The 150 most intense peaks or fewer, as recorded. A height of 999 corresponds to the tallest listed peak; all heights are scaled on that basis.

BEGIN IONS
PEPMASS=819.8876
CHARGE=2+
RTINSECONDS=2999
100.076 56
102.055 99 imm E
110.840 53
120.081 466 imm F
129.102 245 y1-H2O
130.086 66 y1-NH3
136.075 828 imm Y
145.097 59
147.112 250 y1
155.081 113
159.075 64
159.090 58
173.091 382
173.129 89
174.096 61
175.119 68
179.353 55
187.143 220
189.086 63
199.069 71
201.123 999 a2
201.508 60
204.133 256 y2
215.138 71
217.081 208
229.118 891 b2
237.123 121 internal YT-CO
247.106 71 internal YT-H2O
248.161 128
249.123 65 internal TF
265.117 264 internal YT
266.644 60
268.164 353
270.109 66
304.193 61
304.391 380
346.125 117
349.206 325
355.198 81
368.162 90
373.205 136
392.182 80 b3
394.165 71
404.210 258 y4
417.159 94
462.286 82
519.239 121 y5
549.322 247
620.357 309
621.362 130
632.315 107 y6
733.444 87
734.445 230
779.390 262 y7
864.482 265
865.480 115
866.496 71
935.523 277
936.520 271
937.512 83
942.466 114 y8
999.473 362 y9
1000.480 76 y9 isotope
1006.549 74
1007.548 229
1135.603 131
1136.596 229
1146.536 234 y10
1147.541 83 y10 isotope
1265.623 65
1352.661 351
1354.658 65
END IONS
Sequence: VEYTFGYFLDAEGK [0.99]
Mods: none
Molecular formula: C78H107N15O24
Precursor mass error: -0.4 ppm
Share of listed intensity explained: 47%
Bond coverage: 11 of 13
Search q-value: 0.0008
Measured neutral mass: 1637.761 Da
Residues whose order the peaks leave open: V1-E2, A11-E12
Looks chimeric with: ATISEEAAMIASLTTK, 2+, precursor 818.93. Ions: b2 173.091, y2 248.161, y3 349.206, b4 373.205, y4 462.286, y5 549.322, y6 620.357, y7 733.444, y8 864.482, y9 935.523, y10 1006.549, y11 1135.603

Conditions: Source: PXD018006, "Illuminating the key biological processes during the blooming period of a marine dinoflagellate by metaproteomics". Material from Prorocentrum donghaiense was analysed. Conditions of this sample: material: cells (field phytoplankton); setting: coastal sea, dinoflagellate bloom area; extract: tryptic peptides, high-pH reversed-phase fraction. Protein digestion was performed with trypsin. Fragmentation by HCD; spectra measured on Q Exactive HF.